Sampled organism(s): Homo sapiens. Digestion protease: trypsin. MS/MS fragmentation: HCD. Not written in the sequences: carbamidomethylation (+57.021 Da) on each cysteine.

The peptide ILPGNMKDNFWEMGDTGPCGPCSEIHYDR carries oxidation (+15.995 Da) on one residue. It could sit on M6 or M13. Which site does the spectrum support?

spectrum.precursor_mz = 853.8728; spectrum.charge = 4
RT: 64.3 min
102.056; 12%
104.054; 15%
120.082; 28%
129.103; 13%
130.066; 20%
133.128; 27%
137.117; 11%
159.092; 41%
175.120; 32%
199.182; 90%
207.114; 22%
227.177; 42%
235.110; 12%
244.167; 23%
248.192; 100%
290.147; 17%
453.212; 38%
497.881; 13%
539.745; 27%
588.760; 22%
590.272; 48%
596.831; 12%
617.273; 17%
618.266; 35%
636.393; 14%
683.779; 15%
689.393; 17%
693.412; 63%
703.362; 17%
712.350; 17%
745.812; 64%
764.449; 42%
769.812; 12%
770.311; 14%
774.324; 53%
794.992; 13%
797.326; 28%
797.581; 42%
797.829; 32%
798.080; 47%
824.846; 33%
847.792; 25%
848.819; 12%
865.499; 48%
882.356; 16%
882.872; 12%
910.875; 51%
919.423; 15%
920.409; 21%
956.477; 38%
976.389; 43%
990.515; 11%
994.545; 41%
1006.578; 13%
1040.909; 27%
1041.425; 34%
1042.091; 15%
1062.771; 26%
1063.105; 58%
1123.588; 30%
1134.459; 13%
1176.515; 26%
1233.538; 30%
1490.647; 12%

The site turns out to be M6: ILPGNM[+15.9949]KDNFWEMGDTGPCGPCSEIHYDR. The site that agrees with y17^2+ at 976.389 and y18^2+ at 1040.909 is M6 and not M13.

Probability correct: 98%
Assigned peaks:
102.06,E immonium
104.05,M immonium
120.08,F immonium
159.09,W immonium
175.12,y1
199.18,a2
227.18,b2
290.15,y2
453.21,y3
588.76,y9^2+
590.27,y4
617.27,y10^2+
703.36,y5
745.81,y12^2+
774.32,y13^2+
797.33,y27^4+
797.58,y27^4+ 13C
797.83,y27^4+ 13C2
798.08,y27^4+ 13C3
824.85,y14^2+
882.36,y15^2+
910.88,y16^2+
919.42,y7
976.39,y17^2+
1040.91,y18^2+
1062.77,y27^3+
1063.11,y27^3+ 13C
1176.52,y9
1233.54,y10